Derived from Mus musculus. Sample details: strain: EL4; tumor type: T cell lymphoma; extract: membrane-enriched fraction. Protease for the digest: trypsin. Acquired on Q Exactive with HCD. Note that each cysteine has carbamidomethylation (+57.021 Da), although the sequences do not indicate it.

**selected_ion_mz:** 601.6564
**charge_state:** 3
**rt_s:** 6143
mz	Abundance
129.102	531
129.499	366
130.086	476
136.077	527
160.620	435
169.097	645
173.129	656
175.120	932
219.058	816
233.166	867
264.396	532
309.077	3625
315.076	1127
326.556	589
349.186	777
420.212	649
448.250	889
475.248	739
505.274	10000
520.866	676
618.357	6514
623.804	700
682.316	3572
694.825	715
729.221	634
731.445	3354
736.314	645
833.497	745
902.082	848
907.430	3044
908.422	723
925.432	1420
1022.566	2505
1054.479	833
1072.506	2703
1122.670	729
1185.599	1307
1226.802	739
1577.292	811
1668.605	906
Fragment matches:
175.120	y1
349.186	y3
448.250	y4
505.274	y5
618.357	y6
682.316	b6
731.445	y7
907.430	b9-H2O
908.422	b9-NH3
925.432	b9
1022.566	y10
1072.506	b10
1185.599	b11
Possible sequences:
- HTSLNEVGSFLIGVSSR 99%
Elemental formula: C78H127N23O26
Monoisotopic mass: 1801.9323 Da
Precursor error: +8.4 ppm
Intensity explained: 64%
Protein match: Nesprin-2 (Syne2, Q6ZWQ0)
Organism: Mus musculus